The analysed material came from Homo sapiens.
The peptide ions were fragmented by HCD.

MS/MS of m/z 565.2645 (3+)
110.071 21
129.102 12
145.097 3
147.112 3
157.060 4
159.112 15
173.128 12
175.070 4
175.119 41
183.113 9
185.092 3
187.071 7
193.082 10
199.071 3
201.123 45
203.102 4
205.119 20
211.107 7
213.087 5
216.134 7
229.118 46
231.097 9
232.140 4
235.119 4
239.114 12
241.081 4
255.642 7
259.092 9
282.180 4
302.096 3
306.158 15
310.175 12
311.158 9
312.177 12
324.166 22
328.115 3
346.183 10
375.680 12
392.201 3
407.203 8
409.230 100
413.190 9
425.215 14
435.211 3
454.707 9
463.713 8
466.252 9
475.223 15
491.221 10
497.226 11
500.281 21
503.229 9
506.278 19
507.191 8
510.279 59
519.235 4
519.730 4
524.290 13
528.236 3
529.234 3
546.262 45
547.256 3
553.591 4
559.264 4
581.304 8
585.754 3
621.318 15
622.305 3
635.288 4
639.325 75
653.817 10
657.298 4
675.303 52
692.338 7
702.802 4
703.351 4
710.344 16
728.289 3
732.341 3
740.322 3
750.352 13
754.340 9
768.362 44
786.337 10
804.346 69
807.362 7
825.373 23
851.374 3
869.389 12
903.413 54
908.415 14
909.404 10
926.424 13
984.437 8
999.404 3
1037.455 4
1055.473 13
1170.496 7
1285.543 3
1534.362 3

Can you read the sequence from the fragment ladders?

Precursor at m/z 565.2645 and 3+, hence neutral mass 1692.772 Da.

y ladder, starting at 19.018 for water plus a proton, read from the C-terminus:
y1 175.119: +156.101 = R
y2 312.177: +137.058 = H
y3 409.230: +97.053 = P
y4 510.279: +101.049 = T
y5 639.325: +129.046 = E
y6 768.362: +129.037 = E
y8 984.437: +216.075 = a mass that would fit D + T, or E + S
y10 1170.496: +186.059 = a mass that would fit A + D, or E + G
From the end of the y ladder to the whole peptide (MH+): 523.28 = an unassigned stretch

b ions in order from the N-terminus, measured from a proton (1.007):
b 324.166: +323.159 = an unassigned stretch
b 425.215: +101.049 = T
b 581.304: +156.089 = a mass that would fit R, or G + V
b 710.344: +129.040 = E
b 825.373: +115.029 = D
b 926.424: +101.051 = T
b 1055.473: +129.049 = E
b 1285.543: +230.070 = perhaps D + D
Gap from the last b ion to MH+ - H2O: 390.23 = an unassigned stretch

Between the cleavages of b 425.215 and y 1170.496, by the precursor mass: 99.08 = V
Between the cleavages of b 581.304 and y 1170.496, by the precursor mass: 57.01 = G

Result: {323.159}TVGEDTEETPHR, incomplete where a mass is shown.

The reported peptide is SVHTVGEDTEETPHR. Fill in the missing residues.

- SVH: calculated 323.159, observed 323.159
The whole peptide comes to 1692.770 Da, against 1692.772 measured.

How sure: 0.99
Peak identities: 110.071 H immonium; 159.112 a2; 173.128 int TV-CO; 175.119 y1; 183.113 int TV-H2O; 187.071 int GE; 201.123 int TV; 203.102 int TE-CO; 205.119 y3++; 213.087 int TE-H2O; 231.097 int TE; 235.119 int PH; 239.114 int HT; 241.081 int EE-H2O; 255.642 y4++; 259.092 int EE; 302.096 int GED; 306.158 b3-H2O; 311.158 y5-H2O++; 312.177 y2; 324.166 b3; 375.680 y6-H2O++; 392.201 y3-NH3; 407.203 b4-H2O; 409.230 y3; 413.190 b8++; 425.215 b4; 435.211 y7++; 454.707 b9-H2O++; 463.713 b9++; 503.229 y13+++; 510.279 y4; 519.235 b10-H2O++; 528.236 b10++; 559.264 parent-H2O+++; 581.304 b6; 585.754 y10++; 635.288 y11++; 639.325 y5; 692.338 b7-H2O; 710.344 b7; 750.352 y6-H2O; 754.340 y13++; 768.362 y6; 807.362 b8-H2O; 825.373 b8; 908.415 b9-H2O; 926.424 b9; 984.437 y8; 1037.455 b10-H2O; 1055.473 b10; 1170.496 y10; 1285.543 b12